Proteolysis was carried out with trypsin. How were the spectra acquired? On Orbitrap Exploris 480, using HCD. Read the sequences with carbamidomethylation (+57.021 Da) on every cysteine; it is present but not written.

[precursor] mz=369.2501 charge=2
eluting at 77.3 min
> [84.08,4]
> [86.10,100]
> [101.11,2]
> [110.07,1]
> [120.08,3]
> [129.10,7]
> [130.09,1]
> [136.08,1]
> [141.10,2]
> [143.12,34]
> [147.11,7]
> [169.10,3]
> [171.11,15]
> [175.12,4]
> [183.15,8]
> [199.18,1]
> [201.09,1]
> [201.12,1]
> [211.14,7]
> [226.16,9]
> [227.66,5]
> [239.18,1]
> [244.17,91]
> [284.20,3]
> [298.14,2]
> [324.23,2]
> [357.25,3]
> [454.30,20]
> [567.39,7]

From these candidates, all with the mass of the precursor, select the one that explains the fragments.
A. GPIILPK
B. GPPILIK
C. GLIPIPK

Candidate C: GLIPIPK. Matched b and y ions per candidate: 3 for A, 1 for B and 8 for C.

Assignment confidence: highly likely
Ion assignments:
* 84.08 = immonium K-NH3
* 86.10 = immonium L/I
* 101.11 = immonium K
* 129.10 = y1-H2O
* 130.09 = y1-NH3
* 143.12 = a2
* 147.11 = y1
* 171.11 = b2
* 183.15 = int. IP-CO
* 211.14 = int. IP
* 226.16 = y2-H2O
* 227.66 = y4++
* 244.17 = y2
* 284.20 = b3
* 324.23 = int. LIP
* 357.25 = y3
* 454.30 = y4
* 567.39 = y5